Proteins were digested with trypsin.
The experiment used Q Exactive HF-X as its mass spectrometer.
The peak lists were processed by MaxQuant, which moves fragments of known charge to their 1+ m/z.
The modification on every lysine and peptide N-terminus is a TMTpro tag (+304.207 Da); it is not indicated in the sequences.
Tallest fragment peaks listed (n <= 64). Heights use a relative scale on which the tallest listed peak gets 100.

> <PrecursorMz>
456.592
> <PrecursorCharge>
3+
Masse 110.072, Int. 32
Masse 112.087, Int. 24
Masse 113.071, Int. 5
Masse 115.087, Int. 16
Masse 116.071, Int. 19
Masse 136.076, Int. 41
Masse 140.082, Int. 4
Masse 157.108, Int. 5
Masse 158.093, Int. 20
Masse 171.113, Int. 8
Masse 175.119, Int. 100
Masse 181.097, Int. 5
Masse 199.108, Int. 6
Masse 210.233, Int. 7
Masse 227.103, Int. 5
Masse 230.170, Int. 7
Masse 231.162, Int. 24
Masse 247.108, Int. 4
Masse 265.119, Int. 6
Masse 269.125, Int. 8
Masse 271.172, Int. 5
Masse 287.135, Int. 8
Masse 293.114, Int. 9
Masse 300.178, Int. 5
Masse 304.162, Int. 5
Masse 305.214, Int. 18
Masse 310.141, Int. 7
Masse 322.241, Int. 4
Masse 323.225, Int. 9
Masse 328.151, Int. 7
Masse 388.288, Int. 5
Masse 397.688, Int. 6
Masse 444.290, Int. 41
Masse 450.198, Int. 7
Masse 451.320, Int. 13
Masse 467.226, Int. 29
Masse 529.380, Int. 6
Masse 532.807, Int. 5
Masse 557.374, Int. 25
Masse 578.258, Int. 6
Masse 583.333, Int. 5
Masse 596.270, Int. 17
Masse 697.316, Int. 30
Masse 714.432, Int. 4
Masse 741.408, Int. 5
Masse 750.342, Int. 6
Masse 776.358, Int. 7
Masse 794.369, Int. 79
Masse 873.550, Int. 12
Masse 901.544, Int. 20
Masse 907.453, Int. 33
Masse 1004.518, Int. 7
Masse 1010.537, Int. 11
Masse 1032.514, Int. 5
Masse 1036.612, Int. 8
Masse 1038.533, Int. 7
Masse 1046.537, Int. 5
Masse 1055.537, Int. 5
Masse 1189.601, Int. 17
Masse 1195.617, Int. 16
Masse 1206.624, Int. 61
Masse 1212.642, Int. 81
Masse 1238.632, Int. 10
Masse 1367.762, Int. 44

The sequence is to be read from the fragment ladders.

The 3+ precursor at m/z 456.592 corresponds to a neutral mass of 1366.754 Da.

y ions, from the C-terminus, starting at water plus a proton (19.018):
y1 175.119: +156.101 = R
y2 304.162: +129.043 = E
y3 467.226: +163.064 = Y
y4 596.270: +129.044 = E
y5 697.316: +101.046 = T
y6 794.369: +97.053 = P
y7 907.453: +113.084 = L/I
Delta mass, final y ion to intact peptide (MH+): 460.31 = R with the terminal +304.21

Sequence matched: RLPTEYER (theoretical mass 1366.753 Da). Caveat: nothing in these steps tells L from I.

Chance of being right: 0.99
Fragment matches:
| m/z | ion |
|---|---|
| 175.119 | y1+ |
| 304.162 | y2+ |
| 467.226 | y3+ |
| 596.270 | y4+ |
| 697.316 | y5+ |
| 794.369 | y6+ |
| 397.688 | y6++ |
| 907.453 | y7+ |
| 231.162 | b1++ |
| 901.544 | b5+ |
| 532.807 | b6++ |
| 157.108 | y1-H2O+ |
| 158.093 | y1-NH3+ |
| 287.135 | y2-NH3+ |
| 450.198 | y3-NH3+ |
| 578.258 | y4-H2O+ |
| 776.358 | y6-H2O+ |
| 557.374 | b2-NH3+ |
| 873.550 | a5+ |
| 1367.762 | precursor+ |
| 171.113 | int. PT-CO |
| 181.097 | int. PT-H2O |
| 199.108 | int. PT |
| 265.119 | int. EY-CO |
| 293.114 | int. EY |
| 310.141 | int. PTE-H2O |
| 328.151 | int. PTE |
| 112.087 | imm. R-NH3 |
| 136.076 | imm. Y |
| 305.214 | whole tag |